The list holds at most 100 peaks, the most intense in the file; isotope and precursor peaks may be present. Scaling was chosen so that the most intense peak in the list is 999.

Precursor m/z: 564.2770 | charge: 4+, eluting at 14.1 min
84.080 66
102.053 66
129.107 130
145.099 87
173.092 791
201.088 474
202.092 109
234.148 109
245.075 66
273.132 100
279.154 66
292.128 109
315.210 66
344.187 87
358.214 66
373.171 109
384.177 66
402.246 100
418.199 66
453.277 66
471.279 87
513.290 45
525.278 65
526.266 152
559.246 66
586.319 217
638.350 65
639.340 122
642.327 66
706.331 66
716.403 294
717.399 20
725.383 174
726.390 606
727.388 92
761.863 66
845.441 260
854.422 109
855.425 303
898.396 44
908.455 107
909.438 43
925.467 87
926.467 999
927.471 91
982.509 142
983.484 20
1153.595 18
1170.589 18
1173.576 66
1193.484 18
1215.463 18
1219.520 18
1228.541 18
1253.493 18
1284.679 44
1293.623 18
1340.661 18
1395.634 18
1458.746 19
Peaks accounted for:
ion	m/z
K-NH3 immonium	84.08
b4	358.21
y3	402.25
b5-H2O	453.28
b6	586.32
y11++	706.33
y6	716.40
y6 isotope	717.40
y12-NH3++	761.86
y7	845.44
y8	982.51
Possible peptides:
* KTAGIDEQENWHEGKENIR, fairly confident, 90%
Error: +0.7 ppm
Share of listed intensity explained: 18%
Backbone bonds with an ion: 7 of 18
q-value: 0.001
Protein match: Cytosol aminopeptidase (LAP3, P00727)
Residues: 104-122
Protein's organism: Bos taurus
Precursor neutral mass: 2253.079 Da

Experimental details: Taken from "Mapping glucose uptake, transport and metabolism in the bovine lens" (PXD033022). The sample analysed here came from Bos taurus. The study maps glucose uptake, transport and metabolism across regions of ex vivo cultured bovine lenses, using MALDI imaging of stable isotope-labelled glucose metabolites over incubation times. A gel-based proteomics arm detects glucose transporters (GLUTs) in micro-dissected epithelium and fibre cell regions of fresh lenses. Lens regions micro-dissected, homogenised, SDS-PAGE; 53 kDa band excised, in-gel trypsin digestion; nano C18 LC-MS/MS on TripleTOF, data-dependent acquisition, ProteinPilot search against bovine UniProt. The proteins were cleaved with trypsin. The data come from TripleTOF 5600.